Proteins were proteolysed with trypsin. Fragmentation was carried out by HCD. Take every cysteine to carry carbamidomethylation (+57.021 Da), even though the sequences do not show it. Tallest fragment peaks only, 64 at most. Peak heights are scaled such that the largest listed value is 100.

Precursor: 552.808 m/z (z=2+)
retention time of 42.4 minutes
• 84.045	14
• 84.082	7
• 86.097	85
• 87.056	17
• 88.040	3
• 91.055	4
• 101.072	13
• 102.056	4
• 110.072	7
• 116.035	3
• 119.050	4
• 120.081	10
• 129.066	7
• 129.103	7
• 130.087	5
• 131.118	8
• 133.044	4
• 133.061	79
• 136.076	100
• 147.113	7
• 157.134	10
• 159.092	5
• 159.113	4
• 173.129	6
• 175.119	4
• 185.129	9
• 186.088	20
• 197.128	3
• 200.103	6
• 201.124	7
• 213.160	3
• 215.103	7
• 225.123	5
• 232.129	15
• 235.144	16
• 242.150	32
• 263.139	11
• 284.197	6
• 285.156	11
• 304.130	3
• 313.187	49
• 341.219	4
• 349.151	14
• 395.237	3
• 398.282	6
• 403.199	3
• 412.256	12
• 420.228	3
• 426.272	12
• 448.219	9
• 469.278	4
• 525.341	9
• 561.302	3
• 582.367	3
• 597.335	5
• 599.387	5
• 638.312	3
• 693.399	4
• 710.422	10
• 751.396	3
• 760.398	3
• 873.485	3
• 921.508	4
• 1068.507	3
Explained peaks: imm. Q-NH3 (84.045) | imm. L/I (86.097) | imm. N (87.056) | imm. Q (101.072) | y1-NH3 (116.035) | y1 (133.061) | imm. Y (136.076) | int AI-CO (157.134) | int AI (185.129) | int GQ (186.088) | int QA (200.103) | int IV (213.160) | y2-NH3 (215.103) | b2-NH3 (225.123) | y2 (232.129) | int YV-CO (235.144) | b2 (242.150) | int YV (263.139) | int AIV (284.197) | int VGQ (285.156) | b3 (313.187) | int AIVG (341.219) | int GQY (349.151) | int QAIV (412.256) | b4 (426.272) | int VGQY (448.219) | b5 (525.341) | b6 (582.367) | b7-NH3 (693.399) | b7 (710.422) | b8 (873.485)
Peptide: IQAIVGQYVN - 0.99
Molecular formula: C50H81N13O15 | Bonds covered: 8 of 9 | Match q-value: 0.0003 | Neutral mass: 1103.601 Da